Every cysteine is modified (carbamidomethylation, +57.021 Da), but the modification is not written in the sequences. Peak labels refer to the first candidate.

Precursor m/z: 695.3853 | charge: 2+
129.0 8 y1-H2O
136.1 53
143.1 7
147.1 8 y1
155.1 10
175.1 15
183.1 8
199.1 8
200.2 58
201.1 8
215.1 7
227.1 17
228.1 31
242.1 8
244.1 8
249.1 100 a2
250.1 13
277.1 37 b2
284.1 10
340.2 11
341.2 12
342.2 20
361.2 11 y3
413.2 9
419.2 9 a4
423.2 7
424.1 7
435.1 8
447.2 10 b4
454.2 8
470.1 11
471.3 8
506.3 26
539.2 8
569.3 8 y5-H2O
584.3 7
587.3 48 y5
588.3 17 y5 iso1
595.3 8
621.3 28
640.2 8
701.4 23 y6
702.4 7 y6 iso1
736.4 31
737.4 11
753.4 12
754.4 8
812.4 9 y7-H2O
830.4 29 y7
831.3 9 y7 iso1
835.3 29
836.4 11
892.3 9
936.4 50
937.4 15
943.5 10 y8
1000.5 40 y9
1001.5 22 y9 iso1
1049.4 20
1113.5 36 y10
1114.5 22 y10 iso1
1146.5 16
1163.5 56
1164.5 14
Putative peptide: YILGIENPEITK 0.99
Elemental formula: C64H104N14O20
Monoisotopic mass: 1388.7551 Da
Explained intensity: 39%
Residues whose order the peaks leave open: Y1-I2, P8-E9, I10-T11

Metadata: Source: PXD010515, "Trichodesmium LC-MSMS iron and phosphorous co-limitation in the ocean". The sample comes from Trichodesmium erythraeum IMS101. The sample: strain: IMS101. Digest: trypsin. Analysis was carried out on Orbitrap Fusion. Fragment masses are of low resolution, good to about 0.5 m/z.